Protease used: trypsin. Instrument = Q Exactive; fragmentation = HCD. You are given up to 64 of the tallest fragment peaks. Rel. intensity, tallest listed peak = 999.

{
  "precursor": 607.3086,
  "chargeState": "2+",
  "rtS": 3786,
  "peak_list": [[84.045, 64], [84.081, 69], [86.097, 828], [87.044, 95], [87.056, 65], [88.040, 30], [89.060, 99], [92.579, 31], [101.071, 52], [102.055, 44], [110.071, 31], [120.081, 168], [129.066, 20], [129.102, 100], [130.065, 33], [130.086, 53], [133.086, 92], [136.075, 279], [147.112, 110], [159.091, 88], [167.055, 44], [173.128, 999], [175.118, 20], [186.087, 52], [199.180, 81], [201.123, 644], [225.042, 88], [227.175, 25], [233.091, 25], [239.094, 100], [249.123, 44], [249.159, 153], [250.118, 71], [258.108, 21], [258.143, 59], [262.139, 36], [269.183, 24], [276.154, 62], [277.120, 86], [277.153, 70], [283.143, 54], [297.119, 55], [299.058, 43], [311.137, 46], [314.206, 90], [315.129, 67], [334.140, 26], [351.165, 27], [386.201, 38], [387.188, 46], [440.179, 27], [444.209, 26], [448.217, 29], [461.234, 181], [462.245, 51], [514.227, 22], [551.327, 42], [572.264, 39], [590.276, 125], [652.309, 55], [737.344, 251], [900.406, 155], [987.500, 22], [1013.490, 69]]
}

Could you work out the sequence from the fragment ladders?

From precursor m/z 607.3086 and charge 2+, the neutral mass comes to 1212.603 Da.

Stepping through the y ions from the C-terminus, beginning from water plus a proton (19.018):
y1 147.112: +128.094 = K
y2 276.154: +129.042 = E
y4 461.234: +185.080 = a gap that may be A + N, or G + Q (this step gives no order)
y5 590.276: +129.042 = E
y6 737.344: +147.068 = F
y7 900.406: +163.062 = Y
y8 1013.490: +113.084 = L/I
MH+ - last y ion: 200.12 = a gap that may be L/I + S, or T + V (this step gives no order)

b ions in order from the N-terminus, measured from a proton (1.007):
b2 201.123: +200.116 = a gap that may be L/I + S, or T + V (this step gives no order)
b3 314.206: +113.083 = L/I

Together the steps give <gap 200.116>LYFE<gap 185.080>EK, with each open stretch written as its mass. I and L are not distinguished.

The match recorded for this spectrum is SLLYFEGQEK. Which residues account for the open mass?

SL accounts for the 200.116 gap (calc. 200.116).
GQ accounts for the 185.080 gap (calc. 185.080).
The whole peptide comes to 1212.603 Da, against 1212.603 measured.

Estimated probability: 99%
Peak labels: imm. E-H2O (84.045), imm. K-NH3 (84.081), imm. L/I (86.097), imm. Q (101.071), imm. E (102.055), imm. F (120.081), y(1)-H2O (129.102), y(1)-NH3 (130.086), imm. Y (136.075), y(1) (147.112), a(2) (173.128), internal-GQ (186.087), internal-LL-CO (199.180), b(2) (201.123), internal-LL (227.175), internal-FE-CO (249.123), internal-LY-CO (249.159), internal-QE (258.108), y(2)-H2O (258.143), y(2) (276.154), internal-FE (277.120), internal-LY (277.153), internal-YF-CO (283.143), internal-EGQ-H2O (297.119), internal-YF (311.137), b(3) (314.206), internal-EGQ (315.129), internal-FEG (334.140), y(3)-H2O (386.201), y(3)-NH3 (387.188), internal-YFE (440.179), y(4)-NH3 (444.209), y(4) (461.234), y(5)-H2O (572.264), y(5) (590.276), y(6) (737.344), y(7) (900.406), y(8) (1013.490)